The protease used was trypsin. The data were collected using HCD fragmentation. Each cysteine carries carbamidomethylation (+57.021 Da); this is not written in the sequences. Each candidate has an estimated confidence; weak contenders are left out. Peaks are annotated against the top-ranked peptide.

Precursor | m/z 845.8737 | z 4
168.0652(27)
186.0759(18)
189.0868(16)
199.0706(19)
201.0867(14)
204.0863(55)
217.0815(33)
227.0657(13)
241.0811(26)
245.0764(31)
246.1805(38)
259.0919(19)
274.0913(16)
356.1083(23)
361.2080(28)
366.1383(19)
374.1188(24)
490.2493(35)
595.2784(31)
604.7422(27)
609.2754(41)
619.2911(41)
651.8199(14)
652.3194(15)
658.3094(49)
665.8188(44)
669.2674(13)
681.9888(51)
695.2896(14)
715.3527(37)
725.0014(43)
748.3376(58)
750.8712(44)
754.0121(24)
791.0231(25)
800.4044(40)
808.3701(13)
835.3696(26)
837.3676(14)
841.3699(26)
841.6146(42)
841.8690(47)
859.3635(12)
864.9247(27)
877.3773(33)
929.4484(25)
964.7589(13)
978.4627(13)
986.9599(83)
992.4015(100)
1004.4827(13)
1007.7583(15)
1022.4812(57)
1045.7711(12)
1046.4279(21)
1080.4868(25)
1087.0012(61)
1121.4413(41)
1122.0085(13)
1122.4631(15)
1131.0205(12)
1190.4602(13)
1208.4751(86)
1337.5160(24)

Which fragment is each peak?
189.0868: int(ES-CO) | 199.0706: int(ES-H2O) | 201.0867: int(AE) | 217.0815: int(ES) | 227.0657: int(ED-H2O) | 241.0811: int(EE-H2O) | 245.0764: int(ED) | 246.1805: y2 | 259.0919: int(EE) | 356.1083: int(EED-H2O) | 361.2080: y3 | 374.1188: int(EED) | 490.2493: y4 | 604.7422: y10^2 | 609.2754: b12^2 | 619.2911: y5 | 658.3094: b19^3 | 665.8188: b13^2 | 669.2674: y11^2 | 681.9888: b20^3 | 695.2896: b7 | 715.3527: b14^2 | 725.0014: b21^3 | 748.3376: y6 | 750.8712: b15^2 | 754.0121: b22^3 | 800.4044: b16^2 | 808.3701: b8 | 835.3696: b24^3 | 841.3699: precursor-H2O^4 | 841.6146: precursor-NH3^4 | 841.8690: precursor-NH3^4 isotope | 859.3635: y7-H2O | 864.9247: b17^2 | 877.3773: y7 | 929.4484: b18^2 | 986.9599: b19^2 | 992.4015: y8 | 1022.4812: b20^2 | 1045.7711: b29^3 | 1080.4868: b11 | 1087.0012: b21^2 | 1121.4413: y9 | 1122.0085: b22-NH3^2 | 1190.4602: y10-H2O | 1208.4751: y10 | 1337.5160: y11

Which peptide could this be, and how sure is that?
CGSGPVHISGQHLVAVEEDAESEDEEEEDVK
Confidence: near certain
Other contenders: none

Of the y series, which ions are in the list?
y2, y3, y4, y5, y6, y7, y8, y9, y10 and y11.

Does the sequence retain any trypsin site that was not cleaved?
The peptide contains none.